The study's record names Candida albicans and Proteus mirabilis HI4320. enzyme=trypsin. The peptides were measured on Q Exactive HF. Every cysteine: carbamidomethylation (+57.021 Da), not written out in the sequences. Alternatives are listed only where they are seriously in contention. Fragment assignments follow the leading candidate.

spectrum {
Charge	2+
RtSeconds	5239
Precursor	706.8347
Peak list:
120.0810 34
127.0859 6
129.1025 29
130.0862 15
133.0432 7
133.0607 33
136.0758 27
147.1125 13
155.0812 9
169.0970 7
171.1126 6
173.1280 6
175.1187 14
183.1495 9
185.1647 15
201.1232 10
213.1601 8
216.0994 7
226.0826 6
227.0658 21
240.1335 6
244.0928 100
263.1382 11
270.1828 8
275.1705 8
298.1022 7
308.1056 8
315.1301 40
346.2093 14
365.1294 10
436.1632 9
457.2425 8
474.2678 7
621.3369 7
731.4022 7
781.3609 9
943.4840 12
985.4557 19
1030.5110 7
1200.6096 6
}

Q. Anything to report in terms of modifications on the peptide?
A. No, nothing to report.

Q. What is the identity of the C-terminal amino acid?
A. The residue is lysine (K).

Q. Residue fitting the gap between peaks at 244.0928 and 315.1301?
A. Spacing 71.0373 -> alanine (A), residue mass 71.0371.

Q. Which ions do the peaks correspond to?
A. 120.08 [immonium F], 129.10 [y1-H2O], 130.09 [y1-NH3], 133.04 [immonium C(cam)], 147.11 [y1], 171.11 [internal LG], 201.12 [y2-NH3], 216.10 [a2], 226.08 [b2-H2O], 227.07 [b2-NH3], 244.09 [b2], 275.17 [y3], 298.10 [b3-NH3], 308.11 [internal FC], 315.13 [b3], 346.21 [y4], 365.13 [internal GFC], 436.16 [internal CFQ], 457.24 [y5-NH3], 474.27 [y5], 621.34 [y6], 781.36 [y7], 985.46 [y9]

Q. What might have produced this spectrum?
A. DQALGFCFQAGAK
Chance of being right: 0.99